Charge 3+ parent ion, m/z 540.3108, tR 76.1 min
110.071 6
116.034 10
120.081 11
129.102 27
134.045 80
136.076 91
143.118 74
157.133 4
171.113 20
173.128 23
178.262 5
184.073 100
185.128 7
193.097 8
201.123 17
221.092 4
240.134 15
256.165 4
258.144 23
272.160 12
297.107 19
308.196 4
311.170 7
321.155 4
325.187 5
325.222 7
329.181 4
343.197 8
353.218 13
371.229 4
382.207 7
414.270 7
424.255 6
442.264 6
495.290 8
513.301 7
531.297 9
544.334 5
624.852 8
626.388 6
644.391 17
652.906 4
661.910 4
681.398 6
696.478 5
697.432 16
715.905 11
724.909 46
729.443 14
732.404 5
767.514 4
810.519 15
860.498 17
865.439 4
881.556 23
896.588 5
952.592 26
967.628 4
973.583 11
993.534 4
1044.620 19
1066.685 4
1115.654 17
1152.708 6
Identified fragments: y1 +D = 134.045, y2 +Y = 297.107, y9 = 865.439, y10 +K = 993.534, y13(2+) +AAL = 624.852, y14(2+) +L = 681.398, y15(2+) +S = 724.909, b2 +GL = 171.113, b3 +S = 258.144, b4 +L = 371.229, b5 +A = 442.264, b6 +A = 513.301, b7 +L = 626.388, b15(2+) = 661.910, y1-H2O = 116.034, y15-H2O(2+) = 715.905, b3-H2O = 240.134, b4-H2O = 353.218, b5-H2O = 424.255, b6-H2O = 495.290, b15-H2O(2+) = 652.906, a2 = 143.118, a5 = 414.270, int(LA-CO) = 157.133, int(LS-CO) = 173.128, int(LA) = 185.128, int(GY-CO) = 193.097, int(LS) = 201.123, int(GY) = 221.092, int(LAA) = 256.165, int(SLA) = 272.160, int(SLAA) = 343.197, imm(Y) = 136.076
Leading candidate: GLSLAALKKALAAGGYD - 99%
Modified residues: none
Molecular formula: C73H123N19O22
Theoretical neutral mass: 1617.9090 Da
Mass error: +1.0 ppm
Intensity explained: 58%
From protein: Histone H1.5 (H1-5, P16401)
Position in protein: 59-75
Measured neutral mass: 1617.911 Da

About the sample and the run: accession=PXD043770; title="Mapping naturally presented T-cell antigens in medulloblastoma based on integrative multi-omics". organism=Homo sapiens. The sample: material: brain tumor tissue; clinical group: medulloblastoma; extract: HLA class II immunoprecipitation (Tü39 and L243). These peptides were analyzed without prior protease digestion. The peptide ions were fragmented by HCD; the mass spectrometer was Orbitrap Fusion Lumos.